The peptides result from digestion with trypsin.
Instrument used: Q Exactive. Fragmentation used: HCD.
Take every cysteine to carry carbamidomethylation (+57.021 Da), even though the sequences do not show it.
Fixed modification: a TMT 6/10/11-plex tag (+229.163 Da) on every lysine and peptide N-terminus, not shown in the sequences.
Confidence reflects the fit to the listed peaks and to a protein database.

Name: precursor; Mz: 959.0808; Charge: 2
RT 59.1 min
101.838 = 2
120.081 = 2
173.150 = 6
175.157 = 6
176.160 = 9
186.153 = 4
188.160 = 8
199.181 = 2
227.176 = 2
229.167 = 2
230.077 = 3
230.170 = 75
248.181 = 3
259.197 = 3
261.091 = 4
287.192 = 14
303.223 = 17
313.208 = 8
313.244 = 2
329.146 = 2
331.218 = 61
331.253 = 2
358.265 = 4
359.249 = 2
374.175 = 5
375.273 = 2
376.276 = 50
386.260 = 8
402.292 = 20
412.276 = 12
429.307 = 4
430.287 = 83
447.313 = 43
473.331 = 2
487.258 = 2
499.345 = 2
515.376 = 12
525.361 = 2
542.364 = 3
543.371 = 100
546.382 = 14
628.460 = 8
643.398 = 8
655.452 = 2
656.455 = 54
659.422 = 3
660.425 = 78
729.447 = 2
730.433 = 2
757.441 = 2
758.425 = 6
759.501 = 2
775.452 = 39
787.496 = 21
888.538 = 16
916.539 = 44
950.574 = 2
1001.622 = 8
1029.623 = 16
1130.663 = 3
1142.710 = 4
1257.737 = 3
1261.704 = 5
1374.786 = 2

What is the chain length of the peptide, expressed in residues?
Peptide length = 13 residues.

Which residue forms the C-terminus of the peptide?
Lysine, K.

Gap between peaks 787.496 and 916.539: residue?
The gap amounts to 129.043; the matching residue is glutamate (E) at residue mass 129.043.

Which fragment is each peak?
376.28 [y1 +K] | 447.31 [y2 +A] | 546.38 [y3 +V] | 660.43 [y4 +N] | 775.45 [y5 +N(+0.98)] | 888.54 [y6 +I] | 1001.62 [y7 +L] | 1130.66 [y8 +E] | 1261.70 [y9 +M] | 1374.79 [y10 +I] | 331.22 [b1 +T] | 430.29 [b2 +V] | 543.37 [b3 +L] | 656.46 [b4 +I] | 787.50 [b5 +M] | 916.54 [b6 +E] | 1029.62 [b7 +L] | 1142.71 [b8 +I] | 1257.74 [b9 +N(+0.98)] | 358.27 [y1-H2O] | 359.25 [y1-NH3] | 643.40 [y4-NH3] | 758.43 [y5-NH3] | 412.28 [b2-H2O] | 525.36 [b3-H2O] | 303.22 [a1] | 402.29 [a2] | 515.38 [a3] | 628.46 [a4] | 759.50 [a5] | 950.57 [precursor-NH3++] | 199.18 [internal LI-CO] | 227.18 [internal LI] | 230.08 [internal N(+0.98)N] | 261.09 [internal ME] | 329.15 [internal N(+0.98)NV] | 374.18 [internal IME] | 487.26 [internal LIME] | 230.17 [whole tag]

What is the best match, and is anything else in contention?
TVLIMELIN(+0.98)NVAK (0.99)

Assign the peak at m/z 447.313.
m/z 447.313, ion y2, the last 2 residues (AK), charge 1+.

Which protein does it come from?
ATP synthase F(1) complex catalytic subunit beta, mitochondrial (Atp5f1b, P56480), residues 213 to 225.

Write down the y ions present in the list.
y1, y2, y3, y4, y5, y6, y7, y8, y9 and y10.

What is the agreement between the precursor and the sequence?
Expected m/z 959.0784; deviation +2.5 ppm.